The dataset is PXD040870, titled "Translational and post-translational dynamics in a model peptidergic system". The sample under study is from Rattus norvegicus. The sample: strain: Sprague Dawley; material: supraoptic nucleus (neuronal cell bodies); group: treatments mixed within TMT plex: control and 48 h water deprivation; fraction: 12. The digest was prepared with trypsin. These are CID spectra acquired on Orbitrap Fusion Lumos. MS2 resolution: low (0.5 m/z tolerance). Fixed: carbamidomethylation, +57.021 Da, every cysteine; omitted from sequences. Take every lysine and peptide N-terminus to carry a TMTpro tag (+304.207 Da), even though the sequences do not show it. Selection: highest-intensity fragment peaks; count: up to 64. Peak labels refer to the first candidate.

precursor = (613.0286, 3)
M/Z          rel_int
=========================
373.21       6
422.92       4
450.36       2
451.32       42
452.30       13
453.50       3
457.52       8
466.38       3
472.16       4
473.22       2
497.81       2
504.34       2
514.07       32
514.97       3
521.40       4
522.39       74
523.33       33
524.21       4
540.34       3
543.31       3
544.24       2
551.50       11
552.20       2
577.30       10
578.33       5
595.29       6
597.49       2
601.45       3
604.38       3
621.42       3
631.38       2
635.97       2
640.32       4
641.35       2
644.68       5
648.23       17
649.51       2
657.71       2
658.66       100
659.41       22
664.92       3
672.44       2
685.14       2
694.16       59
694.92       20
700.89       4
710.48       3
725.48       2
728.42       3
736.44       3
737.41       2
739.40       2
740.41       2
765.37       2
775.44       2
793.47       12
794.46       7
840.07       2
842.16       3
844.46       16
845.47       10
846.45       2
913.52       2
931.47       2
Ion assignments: 451.32 = y1 | 452.30 = y1+i | 457.52 = b7-H2O^2 | 504.34 = y2-H2O | 514.07 = b8-H2O^2 | 522.39 = y2 | 523.33 = y2+i | 551.50 = b9^2 | 577.30 = b3 | 578.33 = b3+i | 604.38 = y3-NH3 | 621.42 = y3 | 658.66 = b11^2 | 694.16 = b12^2 | 736.44 = y4 | 793.47 = y5 | 794.46 = y5+i | 844.46 = b6 | 845.47 = b6+i | 931.47 = b7
Peptide candidates: {"SANPGISIGDVAK": "near certain"}
Mods: only the fixed ones; Elemental formula: C68[13C]14H139N17[15N]4O25; Theoretical neutral mass: 1836.0602 Da; Share of listed intensity explained: 72%; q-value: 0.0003; Species: Rattus norvegicus; Precursor neutral mass: 1836.064 Da